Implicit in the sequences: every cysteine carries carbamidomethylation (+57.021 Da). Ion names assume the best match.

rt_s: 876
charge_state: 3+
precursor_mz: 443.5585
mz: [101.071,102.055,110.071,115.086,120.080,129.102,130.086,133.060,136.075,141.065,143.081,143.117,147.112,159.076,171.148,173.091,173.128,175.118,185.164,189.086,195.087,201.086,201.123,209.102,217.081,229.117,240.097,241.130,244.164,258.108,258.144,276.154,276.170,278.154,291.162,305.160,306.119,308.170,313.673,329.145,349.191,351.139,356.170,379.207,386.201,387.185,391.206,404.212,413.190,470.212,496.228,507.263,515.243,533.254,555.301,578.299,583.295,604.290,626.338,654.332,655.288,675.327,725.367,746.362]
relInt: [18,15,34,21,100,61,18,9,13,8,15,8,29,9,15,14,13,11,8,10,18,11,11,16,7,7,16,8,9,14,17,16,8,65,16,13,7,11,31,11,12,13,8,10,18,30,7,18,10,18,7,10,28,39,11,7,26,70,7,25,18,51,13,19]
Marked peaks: 147.112 y1 +K; 276.154 y2 +E; 404.212 y3 +Q; 533.254 y4 +E; 604.290 y5 +A; 675.327 y6 +A; 746.362 y7 +A; 413.190 b3 +FQH; 470.212 b4 +G; 583.295 b5 +L; 654.332 b6 +A; 725.367 b7 +A; 129.102 y1-H2O; 130.086 y1-NH3; 258.144 y2-H2O; 386.201 y3-H2O; 387.185 y3-NH3; 515.243 y4-H2O; 555.301 a5; 626.338 a6; 115.086 int AA-CO; 143.081 int AA; 173.091 int AE-CO; 195.087 int HG; 201.086 int AE; 240.097 int EQ-H2O; 258.108 int EQ; 308.170 int HGL; 329.145 int AEQ; 379.207 int HGLA; 101.071 immonium Q; 102.055 immonium E; 110.071 immonium H; 120.080 immonium F
Leading candidate: FQHGLAAAEQEK
P(correct): 0.99
Close rivals: none
Chemical formula: C58H89N17O19 | Calculated monoisotopic mass: 1327.6521 Da | Precursor error: +1.2 ppm | Matched intensity: 68% | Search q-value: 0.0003 | Protein match: Rootletin-like isoform X1 (LOC116290534, A0A6P8HCS5) | Location: 1909-1920 | Observed mass: 1327.654 Da

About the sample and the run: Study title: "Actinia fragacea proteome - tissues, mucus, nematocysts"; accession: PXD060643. The sample under study is from Actinia fragacea. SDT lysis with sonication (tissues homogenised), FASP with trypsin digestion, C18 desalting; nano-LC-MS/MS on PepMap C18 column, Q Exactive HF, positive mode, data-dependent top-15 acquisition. Sample conditions: extract: SDT buffer protein extract, trypsin digest. Protease used: trypsin. Instrument used: Q Exactive HF.